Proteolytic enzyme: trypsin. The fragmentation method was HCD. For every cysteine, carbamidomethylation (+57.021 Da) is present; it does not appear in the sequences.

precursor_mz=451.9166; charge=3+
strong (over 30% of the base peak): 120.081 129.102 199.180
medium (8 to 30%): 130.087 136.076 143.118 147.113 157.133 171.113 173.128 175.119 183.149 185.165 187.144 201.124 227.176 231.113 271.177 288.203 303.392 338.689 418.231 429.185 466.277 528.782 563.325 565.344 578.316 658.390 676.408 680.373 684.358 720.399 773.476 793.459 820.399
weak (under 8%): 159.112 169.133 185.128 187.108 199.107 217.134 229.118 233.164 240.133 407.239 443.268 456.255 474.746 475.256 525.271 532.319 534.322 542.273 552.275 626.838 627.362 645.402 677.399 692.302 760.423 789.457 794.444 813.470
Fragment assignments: [(175.119, "y1"), (288.203, "y2"), (676.408, "y6"), (813.470, "y7"), (407.239, "y7(2+)"), (528.782, "y9(2+)"), (578.316, "y10(2+)"), (626.838, "y11(2+)"), (418.231, "y11(3+)"), (199.107, "b2"), (271.177, "y2-17"), (171.113, "a2"), (120.081, "Imm-F")]
Top hit: TPVNEHGAFLIR [0.99]
Modified residues: none
Molecular formula: C61H96N18O17
Mass error: +5.8 ppm
Precursor neutral mass: 1352.728 Da
Residues whose order the peaks leave open: N4-E5, G7-L10